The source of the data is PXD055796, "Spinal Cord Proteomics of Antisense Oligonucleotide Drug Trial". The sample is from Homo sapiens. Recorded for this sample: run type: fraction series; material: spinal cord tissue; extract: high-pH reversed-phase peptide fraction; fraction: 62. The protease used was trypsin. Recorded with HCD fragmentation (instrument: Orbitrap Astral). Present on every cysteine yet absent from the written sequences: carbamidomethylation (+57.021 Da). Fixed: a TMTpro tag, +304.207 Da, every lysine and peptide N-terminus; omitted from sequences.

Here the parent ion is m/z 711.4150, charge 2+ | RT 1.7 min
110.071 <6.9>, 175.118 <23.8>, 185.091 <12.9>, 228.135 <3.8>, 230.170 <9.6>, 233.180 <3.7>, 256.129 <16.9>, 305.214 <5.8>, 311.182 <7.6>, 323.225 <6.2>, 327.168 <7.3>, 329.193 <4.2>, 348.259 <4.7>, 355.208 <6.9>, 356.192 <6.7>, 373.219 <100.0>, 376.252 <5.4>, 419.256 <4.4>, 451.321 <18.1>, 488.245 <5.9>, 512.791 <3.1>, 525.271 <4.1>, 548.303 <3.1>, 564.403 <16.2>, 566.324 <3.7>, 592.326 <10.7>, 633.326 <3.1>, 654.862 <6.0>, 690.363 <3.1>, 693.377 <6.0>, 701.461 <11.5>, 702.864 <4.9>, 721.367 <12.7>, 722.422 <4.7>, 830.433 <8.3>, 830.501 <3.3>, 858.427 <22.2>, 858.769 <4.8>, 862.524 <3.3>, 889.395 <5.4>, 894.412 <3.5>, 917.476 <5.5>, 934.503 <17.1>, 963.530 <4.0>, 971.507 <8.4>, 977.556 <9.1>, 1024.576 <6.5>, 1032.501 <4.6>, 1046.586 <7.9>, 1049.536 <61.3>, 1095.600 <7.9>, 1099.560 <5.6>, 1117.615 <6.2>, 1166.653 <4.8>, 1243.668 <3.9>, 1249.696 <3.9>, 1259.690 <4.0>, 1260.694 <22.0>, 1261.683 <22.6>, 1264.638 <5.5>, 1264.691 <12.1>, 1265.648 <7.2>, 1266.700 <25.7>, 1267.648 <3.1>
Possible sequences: {"ASEEHLK": 0.99}
PTMs: only the fixed ones
Precursor error: -1.2 ppm
Interpreted peaks: [(110.071, "imm H"), (305.214, "tag ion"), (348.259, "a1"), (376.252, "b1"), (451.321, "y1"), (564.403, "y2"), (592.326, "b3"), (693.377, "a4"), (701.461, "y3"), (721.367, "b4"), (830.433, "a5"), (830.501, "y4"), (858.427, "b5"), (971.507, "b6"), (1046.586, "y6")]
Further peaks fit a co-eluting peptide: NFRPDDPTR/2 at m/z 711.38, with y1 175.118, y3 373.219, y4 488.245, b2 566.324, b3 722.422, b5 934.503, b6 1049.536